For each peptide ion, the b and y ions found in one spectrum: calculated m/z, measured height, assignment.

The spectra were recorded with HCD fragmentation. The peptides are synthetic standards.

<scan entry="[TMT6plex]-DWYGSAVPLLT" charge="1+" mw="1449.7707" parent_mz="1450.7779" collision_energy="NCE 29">
<data>
  <peak mz="345.197" intensity="3" annotation="b(1)+"/>
  <peak mz="443.286" intensity="4" annotation="y(4)+"/>
  <peak mz="531.276" intensity="4" annotation="b(2)+"/>
  <peak mz="694.340" intensity="7" annotation="b(3)+"/>
  <peak mz="751.361" intensity="4" annotation="b(4)+"/>
  <peak mz="838.393" intensity="8" annotation="b(5)+"/>
  <peak mz="909.430" intensity="40" annotation="b(6)+"/>
  <peak mz="1008.499" intensity="100" annotation="b(7)+"/>
  <peak mz="1105.552" intensity="1" annotation="b(8)+"/>
  <peak mz="1218.636" intensity="8" annotation="b(9)+"/>
  <peak mz="1331.720" intensity="10" annotation="b(10)+"/>
</data>
</scan>

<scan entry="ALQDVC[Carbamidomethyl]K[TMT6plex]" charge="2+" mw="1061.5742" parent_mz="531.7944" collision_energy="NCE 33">
<data>
  <peak mz="185.128" intensity="12" annotation="b(2)+"/>
  <peak mz="313.187" intensity="7" annotation="b(3)+"/>
  <peak mz="376.276" intensity="39" annotation="y(1)+"/>
  <peak mz="428.214" intensity="17" annotation="b(4)+"/>
  <peak mz="439.734" intensity="7" annotation="y(5)++"/>
  <peak mz="536.306" intensity="100" annotation="y(2)+"/>
  <peak mz="635.375" intensity="24" annotation="y(3)+"/>
  <peak mz="750.402" intensity="48" annotation="y(4)+"/>
  <peak mz="878.460" intensity="11" annotation="y(5)+"/>
</data>
</scan>

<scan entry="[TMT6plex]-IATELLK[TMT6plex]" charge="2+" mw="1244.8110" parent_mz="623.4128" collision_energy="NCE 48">
<data>
  <peak mz="343.254" intensity="100" annotation="b(1)+"/>
  <peak mz="376.276" intensity="94" annotation="y(1)+"/>
  <peak mz="414.291" intensity="60" annotation="b(2)+"/>
  <peak mz="489.360" intensity="43" annotation="y(2)+"/>
  <peak mz="515.339" intensity="35" annotation="b(3)+"/>
  <peak mz="602.444" intensity="23" annotation="y(3)+"/>
  <peak mz="644.382" intensity="83" annotation="b(4)+"/>
  <peak mz="731.486" intensity="9" annotation="y(4)+"/>
  <peak mz="757.466" intensity="28" annotation="b(5)+"/>
  <peak mz="832.534" intensity="11" annotation="y(5)+"/>
  <peak mz="870.550" intensity="6" annotation="b(6)+"/>
  <peak mz="903.571" intensity="14" annotation="y(6)+"/>
</data>
</scan>

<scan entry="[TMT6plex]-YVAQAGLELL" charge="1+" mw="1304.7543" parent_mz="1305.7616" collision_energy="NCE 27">
<data>
  <peak mz="393.234" intensity="17" annotation="b(1)+"/>
  <peak mz="492.302" intensity="37" annotation="b(2)+"/>
  <peak mz="563.339" intensity="34" annotation="b(3)+"/>
  <peak mz="691.398" intensity="60" annotation="b(4)+"/>
  <peak mz="743.430" intensity="5" annotation="y(7)+"/>
  <peak mz="762.435" intensity="66" annotation="b(5)+"/>
  <peak mz="814.467" intensity="2" annotation="y(8)+"/>
  <peak mz="819.456" intensity="39" annotation="b(6)+"/>
  <peak mz="913.535" intensity="3" annotation="y(9)+"/>
  <peak mz="932.540" intensity="67" annotation="b(7)+"/>
  <peak mz="1061.583" intensity="100" annotation="b(8)+"/>
  <peak mz="1174.667" intensity="91" annotation="b(9)+"/>
</data>
</scan>

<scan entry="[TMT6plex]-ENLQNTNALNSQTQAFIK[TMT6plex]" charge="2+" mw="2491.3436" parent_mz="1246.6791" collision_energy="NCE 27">
<data>
  <peak mz="359.213" intensity="17" annotation="b(1)+"/>
  <peak mz="376.276" intensity="100" annotation="y(1)+"/>
  <peak mz="473.256" intensity="13" annotation="b(2)+"/>
  <peak mz="489.360" intensity="38" annotation="y(2)+"/>
  <peak mz="586.340" intensity="24" annotation="b(3)+"/>
  <peak mz="636.428" intensity="35" annotation="y(3)+"/>
  <peak mz="707.465" intensity="26" annotation="y(4)+"/>
  <peak mz="714.398" intensity="31" annotation="b(4)+"/>
  <peak mz="828.441" intensity="19" annotation="b(5)+"/>
  <peak mz="835.524" intensity="14" annotation="y(5)+"/>
  <peak mz="929.489" intensity="27" annotation="b(6)+"/>
  <peak mz="936.572" intensity="19" annotation="y(6)+"/>
  <peak mz="954.013" intensity="2" annotation="y(15)++"/>
  <peak mz="1043.532" intensity="15" annotation="b(7)+"/>
  <peak mz="1064.630" intensity="7" annotation="y(7)+"/>
  <peak mz="1067.576" intensity="3" annotation="y(17)++"/>
  <peak mz="1114.569" intensity="19" annotation="b(8)+"/>
  <peak mz="1151.662" intensity="18" annotation="y(8)+"/>
  <peak mz="1227.653" intensity="26" annotation="b(9)+"/>
  <peak mz="1265.705" intensity="21" annotation="y(9)+"/>
  <peak mz="1341.696" intensity="12" annotation="b(10)+"/>
  <peak mz="1378.789" intensity="10" annotation="y(10)+"/>
  <peak mz="1428.728" intensity="4" annotation="b(11)+"/>
  <peak mz="1449.826" intensity="6" annotation="y(11)+"/>
  <peak mz="1556.787" intensity="4" annotation="b(12)+"/>
  <peak mz="1563.869" intensity="4" annotation="y(12)+"/>
  <peak mz="1657.834" intensity="2" annotation="b(13)+"/>
  <peak mz="1664.917" intensity="4" annotation="y(13)+"/>
  <peak mz="1778.960" intensity="3" annotation="y(14)+"/>
  <peak mz="1785.893" intensity="2" annotation="b(14)+"/>
  <peak mz="1856.930" intensity="4" annotation="b(15)+"/>
  <peak mz="1907.018" intensity="2" annotation="y(15)+"/>
</data>
</scan>

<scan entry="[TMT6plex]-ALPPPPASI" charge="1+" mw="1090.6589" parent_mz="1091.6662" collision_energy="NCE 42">
<data>
  <peak mz="132.102" intensity="1" annotation="y(1)+"/>
  <peak mz="219.134" intensity="8" annotation="y(2)+"/>
  <peak mz="290.171" intensity="3" annotation="y(3)+"/>
  <peak mz="301.207" intensity="100" annotation="b(1)+"/>
  <peak mz="387.224" intensity="24" annotation="y(4)+"/>
  <peak mz="414.291" intensity="50" annotation="b(2)+"/>
  <peak mz="484.277" intensity="79" annotation="y(5)+"/>
  <peak mz="511.344" intensity="9" annotation="b(3)+"/>
  <peak mz="581.329" intensity="21" annotation="y(6)+"/>
  <peak mz="678.382" intensity="4" annotation="y(7)+"/>
</data>
</scan>

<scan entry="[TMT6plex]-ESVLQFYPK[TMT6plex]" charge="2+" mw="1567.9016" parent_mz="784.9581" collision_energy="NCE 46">
<data>
  <peak mz="359.213" intensity="60" annotation="b(1)+"/>
  <peak mz="376.276" intensity="29" annotation="y(1)+"/>
  <peak mz="446.245" intensity="100" annotation="b(2)+"/>
  <peak mz="473.328" intensity="63" annotation="y(2)+"/>
  <peak mz="545.313" intensity="70" annotation="b(3)+"/>
  <peak mz="562.339" intensity="1" annotation="y(7)++"/>
  <peak mz="636.392" intensity="5" annotation="y(3)+"/>
  <peak mz="658.397" intensity="45" annotation="b(4)+"/>
  <peak mz="783.460" intensity="1" annotation="y(4)+"/>
  <peak mz="786.456" intensity="34" annotation="b(5)+"/>
  <peak mz="933.524" intensity="5" annotation="b(6)+"/>
</data>
</scan>